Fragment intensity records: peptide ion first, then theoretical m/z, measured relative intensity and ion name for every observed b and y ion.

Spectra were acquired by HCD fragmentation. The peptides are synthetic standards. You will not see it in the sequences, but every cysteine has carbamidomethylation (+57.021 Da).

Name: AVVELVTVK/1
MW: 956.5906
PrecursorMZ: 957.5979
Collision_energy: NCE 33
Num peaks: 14
147.1128 110 y1
171.1128 150 b2
246.1812 80 y2
270.1812 300 b3
347.2289 460 y3
399.2238 959 b4
446.2973 300 y4
512.3079 999 b5
559.3813 210 y5
611.3763 320 b6
688.4240 130 y6
712.4240 170 b7
787.4924 80 y7
811.4924 20 b8

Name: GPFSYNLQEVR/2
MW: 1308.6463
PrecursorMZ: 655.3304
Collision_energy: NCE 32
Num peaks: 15
155.0815 799 b2
175.1190 210 y1
274.1874 240 y2
302.1499 180 b3
389.1819 120 b4
403.2299 140 y3
531.2885 290 y4
552.2453 20 b5
626.8196 90 y10++
644.3726 320 y5
758.4155 629 y6
779.3723 10 b7
921.4789 609 y7
1008.5109 999 y8
1155.5793 450 y9

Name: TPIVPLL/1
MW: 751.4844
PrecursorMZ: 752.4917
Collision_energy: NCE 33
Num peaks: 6
199.1077 120 b2
245.1860 70 y2
312.1918 999 b3
342.2387 549 y3
411.2602 589 b4
441.3072 90 y4